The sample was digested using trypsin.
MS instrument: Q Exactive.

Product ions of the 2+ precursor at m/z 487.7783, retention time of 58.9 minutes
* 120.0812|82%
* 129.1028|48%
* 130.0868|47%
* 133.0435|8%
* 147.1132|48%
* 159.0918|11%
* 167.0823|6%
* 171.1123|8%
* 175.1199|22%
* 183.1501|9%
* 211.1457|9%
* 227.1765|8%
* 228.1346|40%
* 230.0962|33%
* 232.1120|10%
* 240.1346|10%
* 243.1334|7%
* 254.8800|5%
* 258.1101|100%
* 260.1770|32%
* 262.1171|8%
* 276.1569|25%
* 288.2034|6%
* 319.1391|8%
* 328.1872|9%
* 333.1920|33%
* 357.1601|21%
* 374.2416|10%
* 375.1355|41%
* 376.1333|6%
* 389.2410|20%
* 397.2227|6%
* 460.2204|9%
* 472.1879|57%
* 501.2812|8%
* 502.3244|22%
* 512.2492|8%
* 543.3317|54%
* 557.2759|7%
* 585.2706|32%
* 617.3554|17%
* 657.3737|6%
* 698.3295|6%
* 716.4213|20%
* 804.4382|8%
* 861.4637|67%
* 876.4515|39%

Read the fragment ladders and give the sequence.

The precursor m/z of 487.7783 at charge 2+ translates to a neutral mass of 973.542 Da.

y fragments, read from the C-terminus, starting with one water and one proton (19.018):
y1 147.1132: +128.0954 = K
y2 333.1920: +186.0788 = W
y4 543.3317: +210.1397 = a mass that would fit L/I + P
y5 657.3737: +114.0420 = N
y6 804.4382: +147.0645 = F
y7 861.4637: +57.0255 = G
The gap from the last y ion to the whole peptide (MH+) is 113.09, which corresponds to L/I

Putting the steps together: LGFN[210.1397 Da]WK. This is not a full sequence. Any L could be I.

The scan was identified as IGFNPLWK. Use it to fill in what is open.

PL accounts for the 210.1397 gap (calc. 210.137).
Whole peptide: calculated 973.539 Da, measured 973.542.

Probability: 99%
Fragment ions:
147.1132 y1 +K
333.1920 y2 +W
543.3317 y4 +PL
657.3737 y5 +N
804.4382 y6 +F
861.4637 y7 +G
171.1123 b2 +IG
129.1028 y1-H2O
130.0868 y1-NH3
512.2492 b5-NH3
319.1391 internal-GFN
397.2227 internal-PLW
120.0812 F immonium
159.0918 W immonium